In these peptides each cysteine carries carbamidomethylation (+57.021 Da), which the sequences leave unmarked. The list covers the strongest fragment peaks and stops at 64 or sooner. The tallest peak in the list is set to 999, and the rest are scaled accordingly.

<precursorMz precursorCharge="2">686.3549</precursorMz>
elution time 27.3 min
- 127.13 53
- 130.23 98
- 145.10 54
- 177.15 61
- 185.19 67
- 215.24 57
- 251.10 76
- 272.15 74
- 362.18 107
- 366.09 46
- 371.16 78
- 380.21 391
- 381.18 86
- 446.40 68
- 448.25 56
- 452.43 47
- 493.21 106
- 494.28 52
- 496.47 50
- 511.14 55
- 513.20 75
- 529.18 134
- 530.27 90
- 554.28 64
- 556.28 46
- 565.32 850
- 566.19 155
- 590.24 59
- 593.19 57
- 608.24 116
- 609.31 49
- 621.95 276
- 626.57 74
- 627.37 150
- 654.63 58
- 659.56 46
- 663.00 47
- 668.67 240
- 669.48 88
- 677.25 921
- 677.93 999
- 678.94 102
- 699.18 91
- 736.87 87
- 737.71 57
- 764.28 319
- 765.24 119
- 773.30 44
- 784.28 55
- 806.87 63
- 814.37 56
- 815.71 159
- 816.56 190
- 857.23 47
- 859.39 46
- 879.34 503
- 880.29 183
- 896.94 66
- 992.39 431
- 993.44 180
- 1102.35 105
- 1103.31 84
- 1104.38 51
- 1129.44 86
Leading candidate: ELHLDHNQISR(+10.01) (prob. 0.99)
Modified residues: a heavy SILAC label on R11
Elemental formula: C51[13C]6H92N16[15N]4O19
Explained intensity: 55%
Peak identities:
y1+: 185.19
y2+: 272.15
y4+: 513.20
y5+: 627.37
y6+: 764.28
y7+: 879.34
y8+: 992.39
y9+: 1129.44
y9++: 565.32
y10++: 621.95
b3+: 380.21
b4+: 493.21
b5+: 608.24
b7+: 859.39
b3-H2O+: 362.18
b5-H2O+: 590.24
a2+: 215.24
prec-H2O++: 677.25
b3+ iso1: 381.18
y6+ iso1: 765.24
y7+ iso1: 880.29
y8+ iso1: 993.44

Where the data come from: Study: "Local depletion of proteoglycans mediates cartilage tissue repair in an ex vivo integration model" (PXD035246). In terms of species, the sample is from Sus scrofa domesticus. Conditions of this sample: material: articular cartilage explant; medium: SILAC DMEM with 10% dialyzed FBS, heavy arginine and lysine. Cleavage enzyme: trypsin. Which instrument and fragmentation? Orbitrap Fusion Lumos and HCD. Expect fragment mass errors of up to 0.5 m/z.